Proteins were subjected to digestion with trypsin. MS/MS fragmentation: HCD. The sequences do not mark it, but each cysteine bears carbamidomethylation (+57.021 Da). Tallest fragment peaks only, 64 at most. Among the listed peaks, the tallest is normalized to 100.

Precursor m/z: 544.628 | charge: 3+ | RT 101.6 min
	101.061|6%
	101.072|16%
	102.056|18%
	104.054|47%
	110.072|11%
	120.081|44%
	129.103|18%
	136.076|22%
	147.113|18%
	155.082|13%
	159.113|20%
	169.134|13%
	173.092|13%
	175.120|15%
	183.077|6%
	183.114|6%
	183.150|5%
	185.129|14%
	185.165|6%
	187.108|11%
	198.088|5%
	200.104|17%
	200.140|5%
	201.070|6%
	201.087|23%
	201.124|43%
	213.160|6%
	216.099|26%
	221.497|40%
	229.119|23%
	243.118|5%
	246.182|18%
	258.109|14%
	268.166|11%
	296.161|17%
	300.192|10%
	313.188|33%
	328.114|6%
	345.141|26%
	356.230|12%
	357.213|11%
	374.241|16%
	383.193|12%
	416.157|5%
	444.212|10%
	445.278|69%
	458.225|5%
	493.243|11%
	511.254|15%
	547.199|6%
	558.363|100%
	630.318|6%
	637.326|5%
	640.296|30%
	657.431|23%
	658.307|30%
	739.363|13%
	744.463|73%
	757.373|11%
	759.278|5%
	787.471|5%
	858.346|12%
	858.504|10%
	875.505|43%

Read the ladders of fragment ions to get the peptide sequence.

Precursor (3+) at m/z 544.628: neutral mass 1630.862 Da.

The y-ion series, read from the C-terminus, with a start of 19.018 (water plus a proton):
y1 147.113: +128.095 = K
y2 246.182: +99.069 = V
y3 374.241: +128.059 = Q
y4 445.278: +71.037 = A
y5 558.363: +113.085 = L/I
y6 657.431: +99.068 = V
y7 744.463: +87.032 = S
y8 875.505: +131.042 = M
End of the y ladder to MH+: 756.36 = an unread stretch

The b ions, taken from the N-terminus, build up from a proton (1.007):
b2 201.087: +200.080 = maybe A + E; order not shown
b(n) 658.307: +457.220 = an unread stretch
b(n) 757.373: +99.066 = V

From these steps alone: {200.080}{457.220}VMSVLAQVK. L stands for leucine or isoleucine, which have the same mass.

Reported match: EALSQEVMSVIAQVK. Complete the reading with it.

200.080 Da is EA, whose residues add up to 200.080.
457.220 Da is LSQE, whose residues add up to 457.217.
Its calculated mass is 1630.860 Da, and the precursor gives 1630.862.

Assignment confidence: 99%
Annotation: 101.072 = immonium Q | 102.056 = a1 | 104.054 = immonium M | 129.103 = y1-H2O | 147.113 = y1 | 159.113 = internal-SV-CO | 173.092 = a2 | 183.077 = b2-H2O | 183.114 = internal-LS-H2O | 185.129 = internal-AL | 185.165 = internal-VI-CO | 187.108 = internal-SV | 198.088 = internal-SQ-H2O | 200.104 = internal-AQ | 201.087 = b2 | 201.124 = internal-LS | 213.160 = internal-VI | 216.099 = internal-SQ | 229.119 = internal-EV | 246.182 = y2 | 258.109 = internal-QE | 296.161 = b3-H2O | 300.192 = internal-SVI | 313.188 = internal-IAQ | 345.141 = internal-SQE | 356.230 = y3-H2O | 357.213 = y3-NH3 | 374.241 = y3 | 383.193 = b4-H2O | 444.212 = internal-SQEV | 445.278 = y4 | 458.225 = internal-LSQE | 511.254 = b5-H2O | 558.363 = y5 | 640.296 = b6-H2O | 657.431 = y6 | 658.307 = b6 | 739.363 = b7-H2O | 744.463 = y7 | 757.373 = b7 | 875.505 = y8